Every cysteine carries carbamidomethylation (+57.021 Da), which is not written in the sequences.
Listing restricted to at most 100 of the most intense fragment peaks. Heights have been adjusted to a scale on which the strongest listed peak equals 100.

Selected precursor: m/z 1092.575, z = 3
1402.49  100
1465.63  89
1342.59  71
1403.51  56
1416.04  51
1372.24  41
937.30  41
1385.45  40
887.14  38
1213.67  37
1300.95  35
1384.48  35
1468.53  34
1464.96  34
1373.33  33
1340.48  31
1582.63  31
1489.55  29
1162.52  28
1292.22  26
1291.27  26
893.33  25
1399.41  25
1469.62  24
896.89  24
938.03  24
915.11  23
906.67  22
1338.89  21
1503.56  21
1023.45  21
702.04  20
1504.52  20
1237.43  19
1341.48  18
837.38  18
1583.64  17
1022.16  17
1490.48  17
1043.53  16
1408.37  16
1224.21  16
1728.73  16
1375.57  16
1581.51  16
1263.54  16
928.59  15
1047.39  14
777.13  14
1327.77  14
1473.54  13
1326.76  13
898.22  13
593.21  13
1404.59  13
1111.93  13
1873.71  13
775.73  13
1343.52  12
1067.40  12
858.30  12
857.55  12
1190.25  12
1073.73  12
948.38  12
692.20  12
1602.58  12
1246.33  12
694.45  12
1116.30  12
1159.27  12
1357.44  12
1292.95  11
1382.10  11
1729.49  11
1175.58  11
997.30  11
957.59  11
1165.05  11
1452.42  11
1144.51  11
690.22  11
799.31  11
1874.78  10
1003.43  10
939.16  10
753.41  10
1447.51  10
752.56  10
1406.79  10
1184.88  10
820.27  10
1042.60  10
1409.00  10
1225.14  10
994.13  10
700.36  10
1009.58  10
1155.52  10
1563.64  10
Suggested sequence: CFTELFVKEPPVLIVTPLEDQQVFVGDR
Probability correct: 90%
PTMs: only the fixed ones | Molecular formula: C151H235N35O44S | Backbone bonds with an ion: 12 of 27 | Observed mass: 3274.703 Da
Annotated peaks: 593.21 is y5, 692.20 is y6 +V, 820.27 is y7 +Q, 948.38 is y8 +Q, 1402.49 is y12, 702.04 is y12 2+, 1503.56 is y13 +T, 752.56 is y13 2+, 915.11 is y16 2+ +LIV, 1190.25 is y21 2+, 837.38 is b14 2+, 887.14 is b15 2+ +V, 937.30 is b16 2+ +T, 1042.60 is b18 2+ +PL, 1292.95 is b22 2+, 1342.59 is b23 2+ +V, 1416.04 is b24 2+ +F, 1465.63 is b25 2+ +V, 1403.51 is y12 iso1, 1504.52 is y13 iso1

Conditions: The proteins underwent trypsin digestion. Frag. method: CID. MS2 resolution: low (0.5 m/z tolerance).